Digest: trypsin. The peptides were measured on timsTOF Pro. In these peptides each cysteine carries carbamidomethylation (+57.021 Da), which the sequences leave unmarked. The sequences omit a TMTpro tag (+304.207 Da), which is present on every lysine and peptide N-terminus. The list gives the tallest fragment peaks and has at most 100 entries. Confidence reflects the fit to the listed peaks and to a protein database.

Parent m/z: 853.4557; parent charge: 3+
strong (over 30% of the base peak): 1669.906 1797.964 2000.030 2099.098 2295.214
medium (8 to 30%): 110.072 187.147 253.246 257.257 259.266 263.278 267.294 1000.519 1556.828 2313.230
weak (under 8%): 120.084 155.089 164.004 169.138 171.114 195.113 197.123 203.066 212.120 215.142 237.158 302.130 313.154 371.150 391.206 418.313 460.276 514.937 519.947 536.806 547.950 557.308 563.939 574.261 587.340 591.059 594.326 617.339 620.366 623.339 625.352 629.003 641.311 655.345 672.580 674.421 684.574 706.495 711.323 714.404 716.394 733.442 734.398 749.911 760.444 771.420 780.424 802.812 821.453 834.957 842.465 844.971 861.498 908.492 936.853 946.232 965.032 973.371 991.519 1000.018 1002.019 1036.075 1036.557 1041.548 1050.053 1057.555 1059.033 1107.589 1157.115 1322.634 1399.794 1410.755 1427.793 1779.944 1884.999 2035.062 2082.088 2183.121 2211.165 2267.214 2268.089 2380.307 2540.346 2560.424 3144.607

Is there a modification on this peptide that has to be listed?
No, there is none to report.

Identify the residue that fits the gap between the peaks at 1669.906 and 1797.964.
That is a gap of 128.058, so it matches glutamine (Q) (residue mass 128.059).

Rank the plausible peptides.
LSDLQTQLSHEIQSDVLTIN
Confidence: confident, 99%

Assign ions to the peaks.
y4: 460.276
b3: 620.366
b4: 733.442
b5: 861.498
b10: 1427.793
b10++: 714.404
b11: 1556.828
b12: 1669.906
b13: 1797.964
b14: 1884.999
b15: 2000.030
b15++: 1000.519
b16: 2099.098
b16++: 1050.053
b18: 2313.230
b18++: 1157.115
b10-NH3: 1410.755
b13-H2O: 1779.944
b15-H2O++: 991.519
b16-NH3: 2082.088
b16-NH3++: 1041.548
b18-H2O: 2295.214
a10: 1399.794
int. SD: 203.066
H immonium: 110.072

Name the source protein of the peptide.
DNA-directed RNA polymerase II subunit RPB3 (Polr2c, G3I3K9), residues 256 to 275.

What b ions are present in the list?
b3, b4, b5, b10, b11, b12, b13, b14, b15, b16 and b18.